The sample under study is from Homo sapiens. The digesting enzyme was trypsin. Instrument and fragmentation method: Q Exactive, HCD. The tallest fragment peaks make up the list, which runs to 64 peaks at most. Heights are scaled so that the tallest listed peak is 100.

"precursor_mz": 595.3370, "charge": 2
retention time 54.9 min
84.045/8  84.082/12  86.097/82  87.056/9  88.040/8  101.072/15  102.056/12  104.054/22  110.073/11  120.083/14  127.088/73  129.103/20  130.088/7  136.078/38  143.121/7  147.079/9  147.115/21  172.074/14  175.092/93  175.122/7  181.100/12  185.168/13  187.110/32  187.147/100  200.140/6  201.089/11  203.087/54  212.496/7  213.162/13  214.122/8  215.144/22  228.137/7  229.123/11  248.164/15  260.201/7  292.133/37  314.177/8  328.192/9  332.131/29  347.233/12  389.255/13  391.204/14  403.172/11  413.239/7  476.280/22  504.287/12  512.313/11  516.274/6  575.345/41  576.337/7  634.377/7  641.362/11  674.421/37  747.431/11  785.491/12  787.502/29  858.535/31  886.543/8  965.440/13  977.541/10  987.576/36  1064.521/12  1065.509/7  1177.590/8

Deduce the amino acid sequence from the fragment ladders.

The precursor m/z of 595.3370 at charge 2+ translates to a neutral mass of 1188.659 Da.

y series, read from the C-terminus, beginning at water plus a proton (19.018):
y1 147.115: +128.097 = K
y2 248.164: +101.049 = T
y3 347.233: +99.069 = V
y4 476.280: +129.047 = E
y5 575.345: +99.065 = V
y6 674.421: +99.076 = V
y7 787.502: +113.081 = L/I
y8 858.535: +71.033 = A
y9 987.576: +129.041 = E
Step from the final y ion to the whole peptide (MH+): 202.09 = a gap that may be A + M, or T + T (this step gives no order)

In the b series, reading runs from the N-terminus and begins at a proton (1.007):
b2 203.087: +202.080 = a gap that may be A + M, or T + T (this step gives no order)
b3 332.131: +129.044 = E
b4 403.172: +71.041 = A

These steps get as far as {202.080}EALVVEVTK, leaving the gaps open. L = Leu or Ile.

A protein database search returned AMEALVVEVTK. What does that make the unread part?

202.080 = AM (calculated 202.078)
The peptide's calculated mass is 1188.642 Da.

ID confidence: 0.99
Annotated peaks: {"84.045": "imm(E-H2O)", "84.082": "imm(K-NH3)", "86.097": "imm(L/I)", "102.056": "imm(E)", "104.054": "imm(M)", "129.103": "y1-H2O", "130.088": "y1-NH3", "147.115": "y1", "175.092": "a2", "185.168": "LV-CO internal", "201.089": "EA internal", "203.087": "b2", "213.162": "LV internal", "229.123": "VE internal", "248.164": "y2", "314.177": "EAL internal", "328.192": "VVE internal", "332.131": "b3", "347.233": "y3", "403.172": "b4", "476.280": "y4", "575.345": "y5", "674.421": "y6", "787.502": "y7", "858.535": "y8", "987.576": "y9"}